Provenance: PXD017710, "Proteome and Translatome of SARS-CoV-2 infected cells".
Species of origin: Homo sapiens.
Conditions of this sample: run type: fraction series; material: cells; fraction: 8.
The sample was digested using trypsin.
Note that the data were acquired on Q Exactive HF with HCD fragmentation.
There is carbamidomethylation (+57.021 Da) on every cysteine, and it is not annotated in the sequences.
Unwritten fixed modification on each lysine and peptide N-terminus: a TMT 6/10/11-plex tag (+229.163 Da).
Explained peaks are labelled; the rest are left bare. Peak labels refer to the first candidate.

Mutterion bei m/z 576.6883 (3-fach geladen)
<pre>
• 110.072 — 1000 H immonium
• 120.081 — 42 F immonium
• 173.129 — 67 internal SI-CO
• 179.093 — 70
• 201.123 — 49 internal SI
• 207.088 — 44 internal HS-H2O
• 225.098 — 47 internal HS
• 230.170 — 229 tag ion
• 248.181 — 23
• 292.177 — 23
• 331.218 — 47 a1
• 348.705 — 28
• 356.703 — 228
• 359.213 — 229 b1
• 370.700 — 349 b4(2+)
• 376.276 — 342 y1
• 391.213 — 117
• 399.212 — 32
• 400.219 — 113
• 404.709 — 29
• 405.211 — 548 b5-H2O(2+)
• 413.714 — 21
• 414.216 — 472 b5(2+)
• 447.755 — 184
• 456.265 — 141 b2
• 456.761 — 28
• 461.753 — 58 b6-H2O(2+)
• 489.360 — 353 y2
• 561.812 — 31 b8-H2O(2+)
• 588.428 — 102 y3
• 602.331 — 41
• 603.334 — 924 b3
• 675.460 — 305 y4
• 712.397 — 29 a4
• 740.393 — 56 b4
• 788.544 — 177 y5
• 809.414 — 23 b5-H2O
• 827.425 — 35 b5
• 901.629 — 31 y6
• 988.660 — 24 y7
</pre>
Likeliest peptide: EPFHSILSVLK
Assignment confidence: 0.99
Other possibilities: n/a
Modified residues: only the fixed ones; Chemical formula: C76[13C]8H136N16[15N]2O20; Mass error: +2.5 ppm; Matched intensity: 86%; Backbone bonds with an ion: 10 of 10; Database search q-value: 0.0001; Source protein: NAD(P)H-hydrate epimerase (NAXE, Q8NCW5); Species: Homo sapiens; Precursor neutral mass: 1727.043 Da; Order not fixed by the main ion series: none